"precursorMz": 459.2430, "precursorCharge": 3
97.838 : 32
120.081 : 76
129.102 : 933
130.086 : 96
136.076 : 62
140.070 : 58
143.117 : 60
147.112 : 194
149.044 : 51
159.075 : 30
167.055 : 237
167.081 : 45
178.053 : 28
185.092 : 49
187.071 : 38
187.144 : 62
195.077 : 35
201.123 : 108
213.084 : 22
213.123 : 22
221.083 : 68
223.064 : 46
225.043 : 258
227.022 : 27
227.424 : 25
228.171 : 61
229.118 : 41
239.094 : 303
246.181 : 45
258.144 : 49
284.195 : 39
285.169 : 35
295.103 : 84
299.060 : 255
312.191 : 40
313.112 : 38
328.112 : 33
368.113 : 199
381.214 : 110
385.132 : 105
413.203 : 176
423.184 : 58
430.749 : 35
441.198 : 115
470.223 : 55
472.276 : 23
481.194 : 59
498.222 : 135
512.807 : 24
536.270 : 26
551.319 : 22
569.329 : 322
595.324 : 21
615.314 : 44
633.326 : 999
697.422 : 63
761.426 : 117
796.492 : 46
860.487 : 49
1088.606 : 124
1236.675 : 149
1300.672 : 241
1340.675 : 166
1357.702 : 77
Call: E[+57.0215]TDIVKPLM[+15.9949]EK
Reliability: 50%
Could also be: [+57.0215]-ETDIVKPLM[+15.9949]EK, probability 30%; ETD[+57.0215]IVKPLM[+15.9949]EK, probability 10%
What each peak is (top candidate): {"y1": 147.11, "y3": 423.18, "y4": 536.27, "y5": 633.33, "y6": 761.43, "y6^2": 381.21, "y7": 860.49, "y7^2": 430.75, "y9": 1088.61, "y10^2": 595.32, "b10^2": 615.31, "y1-H2O": 129.10, "y1-NH3": 130.09, "y2-H2O": 258.14, "y4-CH4SO": 472.28, "y5-CH4SO": 569.33, "y6-CH4SO": 697.42, "y7-CH4SO": 796.49, "b3-H2O": 385.13, "b4-H2O": 498.22, "a1": 159.08}

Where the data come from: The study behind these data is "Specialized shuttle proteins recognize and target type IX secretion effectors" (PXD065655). The sample derives from Flavobacterium johnsoniae. Experimental condition: strain: CJ1827 (streptomycin-resistant derivative of ATCC 17061); material: cell lysate; medium: Casitone Yeast Extract (CYE); extract: anti-GFP co-immunoprecipitation after DSSO cross-linking. Enzymatic digestion was performed using trypsin. These spectra were measured on Q Exactive Plus. Charge deconvolution was applied to those fragments whose charge was readable.